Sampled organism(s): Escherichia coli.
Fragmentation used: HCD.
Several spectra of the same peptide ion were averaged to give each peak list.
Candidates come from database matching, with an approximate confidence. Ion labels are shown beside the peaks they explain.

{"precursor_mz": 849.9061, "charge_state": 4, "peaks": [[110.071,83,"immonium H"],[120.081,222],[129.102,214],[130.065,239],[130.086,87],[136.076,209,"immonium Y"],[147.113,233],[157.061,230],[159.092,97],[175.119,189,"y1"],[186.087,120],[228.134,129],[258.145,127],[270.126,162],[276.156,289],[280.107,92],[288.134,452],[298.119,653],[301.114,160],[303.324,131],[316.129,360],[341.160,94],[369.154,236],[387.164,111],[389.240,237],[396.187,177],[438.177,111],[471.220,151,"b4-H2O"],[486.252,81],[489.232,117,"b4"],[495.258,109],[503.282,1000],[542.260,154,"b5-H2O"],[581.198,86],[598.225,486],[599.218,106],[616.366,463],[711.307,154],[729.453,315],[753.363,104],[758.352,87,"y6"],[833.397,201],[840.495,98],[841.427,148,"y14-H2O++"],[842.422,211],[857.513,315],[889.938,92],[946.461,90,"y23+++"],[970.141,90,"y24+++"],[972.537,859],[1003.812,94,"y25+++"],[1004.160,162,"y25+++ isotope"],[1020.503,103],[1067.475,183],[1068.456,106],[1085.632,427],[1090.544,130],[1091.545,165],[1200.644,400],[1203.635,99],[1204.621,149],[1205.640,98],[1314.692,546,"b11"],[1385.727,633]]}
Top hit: Q[-17.0265]YITALN[+0.9840]IIHYMHDKYSYEASLM[+15.9949]ALHDR
Certainty: 50%
Alternatives: Q[-17.0265]YITALN[+0.9840]IIHYM[+15.9949]HDKYSYEASLMALHDR, probability 10%; something unlisted, probability 40%
Too few site-determining ions to place the modification firmly.